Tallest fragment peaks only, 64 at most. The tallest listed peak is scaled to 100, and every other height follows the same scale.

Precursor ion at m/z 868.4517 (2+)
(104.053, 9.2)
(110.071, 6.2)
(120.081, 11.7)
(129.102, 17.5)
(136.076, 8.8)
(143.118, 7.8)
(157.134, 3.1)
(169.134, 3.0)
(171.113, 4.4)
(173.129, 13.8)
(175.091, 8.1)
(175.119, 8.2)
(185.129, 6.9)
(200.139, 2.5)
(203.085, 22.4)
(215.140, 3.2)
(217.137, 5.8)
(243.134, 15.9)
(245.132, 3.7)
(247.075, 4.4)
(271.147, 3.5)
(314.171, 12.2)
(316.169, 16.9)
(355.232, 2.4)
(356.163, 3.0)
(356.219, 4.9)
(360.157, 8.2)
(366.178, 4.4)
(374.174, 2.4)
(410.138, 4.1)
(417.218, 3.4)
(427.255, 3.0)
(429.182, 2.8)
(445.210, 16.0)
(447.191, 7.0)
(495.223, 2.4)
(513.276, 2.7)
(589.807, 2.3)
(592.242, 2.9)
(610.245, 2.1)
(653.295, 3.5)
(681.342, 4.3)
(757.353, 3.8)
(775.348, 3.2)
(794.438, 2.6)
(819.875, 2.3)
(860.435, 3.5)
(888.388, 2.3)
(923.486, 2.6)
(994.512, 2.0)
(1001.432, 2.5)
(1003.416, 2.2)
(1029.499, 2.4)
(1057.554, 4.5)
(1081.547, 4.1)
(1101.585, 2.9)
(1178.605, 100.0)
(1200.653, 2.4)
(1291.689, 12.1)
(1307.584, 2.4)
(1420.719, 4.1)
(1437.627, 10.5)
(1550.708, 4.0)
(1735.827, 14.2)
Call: MALELPSAEIYTIER
Reliability: secure
Mods: none
Chemical formula: C77H126N18O25S
Error: +1.5 ppm
Bonds covered: 9 of 14
Protein match: tRNA 5-hydroxyuridine methyltransferase (trmR, O32036)
Protein positions: 72-86
Organism: Bacillus subtilis
Precursor neutral mass: 1734.889 Da
Assigned peaks:
- 104.053: M immonium
- 136.076: Y immonium
- 157.134: int. AL-CO
- 175.091: a(2)
- 175.119: y(1)
- 185.129: int. AL
- 203.085: b(2)
- 215.140: int. TI
- 243.134: int. LE
- 314.171: int. ALE
- 316.169: b(3)
- 356.219: int. LEL
- 417.218: a(4)
- 427.255: int. ALEL
- 445.210: b(4)
- 589.807: y(10)^2
- 794.438: y(6)
- 923.486: y(7)
- 994.512: y(8)
- 1081.547: y(9)
- 1178.605: y(10)
- 1291.689: y(11)
- 1420.719: y(12)

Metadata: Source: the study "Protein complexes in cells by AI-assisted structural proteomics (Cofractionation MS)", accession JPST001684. The sample under study is from Bacillus subtilis subsp. subtilis str. 168. Sample conditions: strain: 168. The protease used was trypsin. The instrument used was Q Exactive.